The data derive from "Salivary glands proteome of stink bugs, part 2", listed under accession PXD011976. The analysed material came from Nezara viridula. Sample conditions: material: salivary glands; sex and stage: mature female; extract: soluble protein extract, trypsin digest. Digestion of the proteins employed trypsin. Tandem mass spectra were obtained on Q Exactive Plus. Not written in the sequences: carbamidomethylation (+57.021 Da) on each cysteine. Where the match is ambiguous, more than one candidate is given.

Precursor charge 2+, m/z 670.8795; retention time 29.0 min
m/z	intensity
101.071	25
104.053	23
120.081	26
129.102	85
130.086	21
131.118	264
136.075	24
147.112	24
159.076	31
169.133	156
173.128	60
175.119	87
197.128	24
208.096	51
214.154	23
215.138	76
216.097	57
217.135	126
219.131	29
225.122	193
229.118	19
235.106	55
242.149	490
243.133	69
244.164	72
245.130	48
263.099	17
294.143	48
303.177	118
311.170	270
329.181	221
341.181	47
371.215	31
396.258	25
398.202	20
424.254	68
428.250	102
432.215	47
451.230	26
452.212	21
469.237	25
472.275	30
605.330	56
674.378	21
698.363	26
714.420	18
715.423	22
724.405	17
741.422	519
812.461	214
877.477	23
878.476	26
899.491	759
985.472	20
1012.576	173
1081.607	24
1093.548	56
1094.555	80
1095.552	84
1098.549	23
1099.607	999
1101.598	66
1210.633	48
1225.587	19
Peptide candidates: {"IQSISAPLVEQR": "near certain, 99%"}
Modifications: none | Precursor mass error: -1.1 ppm | Backbone bonds with an ion: 8 of 11 | Organism: Nezara viridula | Neutral mass: 1339.744 Da
Peak annotations:
101.071 → immonium Q
159.076 → int(SA)
175.119 → y1
214.154 → a2
216.097 → int(QS)
225.122 → b2-NH3
229.118 → int(VE)
242.149 → b2
303.177 → y2
311.170 → b3-H2O
329.181 → b3
371.215 → y6^2
424.254 → b4-H2O
432.215 → y3
605.330 → y11-H2O^2
741.422 → y6
812.461 → y7
899.491 → y8
1012.576 → y9
1099.607 → y10
1210.633 → y11-NH3